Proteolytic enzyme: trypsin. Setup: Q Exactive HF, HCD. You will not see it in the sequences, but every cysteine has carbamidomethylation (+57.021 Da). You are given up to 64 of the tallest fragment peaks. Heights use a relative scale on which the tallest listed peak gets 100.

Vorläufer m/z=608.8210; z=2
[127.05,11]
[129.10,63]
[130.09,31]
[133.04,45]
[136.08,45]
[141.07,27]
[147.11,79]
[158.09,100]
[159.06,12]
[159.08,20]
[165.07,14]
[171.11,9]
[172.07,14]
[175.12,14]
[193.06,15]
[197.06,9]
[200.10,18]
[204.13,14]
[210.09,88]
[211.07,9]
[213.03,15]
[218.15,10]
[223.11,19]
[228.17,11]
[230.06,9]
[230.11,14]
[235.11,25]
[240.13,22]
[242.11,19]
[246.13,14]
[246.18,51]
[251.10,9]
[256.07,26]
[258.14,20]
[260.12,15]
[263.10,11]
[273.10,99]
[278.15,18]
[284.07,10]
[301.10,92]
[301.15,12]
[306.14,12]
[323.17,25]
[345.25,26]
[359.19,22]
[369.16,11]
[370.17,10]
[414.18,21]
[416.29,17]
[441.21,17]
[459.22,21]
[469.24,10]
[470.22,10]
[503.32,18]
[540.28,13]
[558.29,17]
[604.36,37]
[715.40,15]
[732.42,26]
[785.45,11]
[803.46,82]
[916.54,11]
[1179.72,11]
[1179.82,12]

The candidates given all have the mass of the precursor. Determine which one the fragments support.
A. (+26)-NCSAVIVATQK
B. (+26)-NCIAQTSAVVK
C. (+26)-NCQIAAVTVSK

B ((+26)-NCIAQTSAVVK). Count of matched b and y ions: 4 for A, 12 for B and 5 for C.

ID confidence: fairly confident
Peak identities: y1-H2O+ (129.10), y1-NH3+ (130.09), imm C(cam) (133.04), b1+ (141.07), y1+ (147.11), internal SA (159.08), internal AV (171.11), internal AQ (200.10), y2-H2O+ (228.17), internal QT (230.11), internal SAV-H2O (240.13), internal TSA-H2O (242.11), y2+ (246.18), internal SAV (258.14), internal TSA (260.12), a2+ (273.10), b2-NH3+ (284.07), b2+ (301.10), internal AQT (301.15), y3+ (345.25), internal TSAV (359.19), b3+ (414.18), y4+ (416.29), y5+ (503.32), y6+ (604.36), y7-NH3+ (715.40), y7+ (732.42), y8-H2O+ (785.45), y8+ (803.46), y9+ (916.54)